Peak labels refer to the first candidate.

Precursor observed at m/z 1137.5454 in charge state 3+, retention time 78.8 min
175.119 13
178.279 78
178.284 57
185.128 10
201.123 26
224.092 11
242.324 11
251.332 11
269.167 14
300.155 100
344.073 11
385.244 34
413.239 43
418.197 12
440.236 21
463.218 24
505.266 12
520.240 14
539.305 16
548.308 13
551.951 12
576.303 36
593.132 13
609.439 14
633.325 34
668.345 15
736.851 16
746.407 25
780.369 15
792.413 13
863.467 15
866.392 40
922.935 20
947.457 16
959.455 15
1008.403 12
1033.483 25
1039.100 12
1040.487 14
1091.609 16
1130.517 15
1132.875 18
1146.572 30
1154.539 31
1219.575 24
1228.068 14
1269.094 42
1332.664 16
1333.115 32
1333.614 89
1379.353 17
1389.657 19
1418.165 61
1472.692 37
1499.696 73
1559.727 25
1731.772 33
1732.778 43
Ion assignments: 175.12: y1 +R | 440.24: y4 +AGH | 539.31: y5 +V | 668.35: y6 +E | 1033.48: y9 +SMF | 1146.57: y10 +L | 1472.69: y13 +PND | 736.85: y13++ | 1559.73: y14 +S | 780.37: y14++ | 1731.77: y16 +GD | 866.39: y16++ | 922.94: y17++ +I | 1333.12: y24++ | 1389.66: y25++ +I | 1418.17: y26++ +G | 1499.70: y27++ +Y | 185.13: b2 +LA | 300.16: b3 +D | 413.24: b4 +I | 576.30: b5 +Y | 633.33: b6 +G | 746.41: b7 +I | 1219.58: b11 | 1332.66: b12 +I | 385.24: a4 | 548.31: a5 | 201.12: int LS | 463.22: int ADIY | 520.24: int QDIY | 1333.61: y24++ M+1 | 1732.78: y16 M+1
Interpretation: LADIYGIETQDIYAIGDSPNDLSMFEVAGHR
How sure: weak
Other contenders: LADLYGIETQDIYAIGDSPNDLSMFEVAGHR - weak
The sequence fits with Ile and with Leu.
Neutral mass: 3409.614 Da

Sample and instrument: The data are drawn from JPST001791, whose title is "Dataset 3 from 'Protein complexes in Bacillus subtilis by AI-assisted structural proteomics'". Origin (species): Bacillus subtilis subsp. subtilis str. 168. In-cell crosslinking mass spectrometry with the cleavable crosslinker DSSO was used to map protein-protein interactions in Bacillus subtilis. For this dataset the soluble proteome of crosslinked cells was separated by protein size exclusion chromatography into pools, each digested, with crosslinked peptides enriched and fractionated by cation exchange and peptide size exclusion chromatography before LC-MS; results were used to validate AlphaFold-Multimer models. Conditions of this sample: strain: 168; material: cells, soluble proteome; treatment: in-cell crosslinking with DSSO; extract: crosslinked peptides enriched by cation exchange and size exclusion chromatography. Cleavage enzyme: trypsin. Mass spectrometer: Orbitrap Fusion Lumos.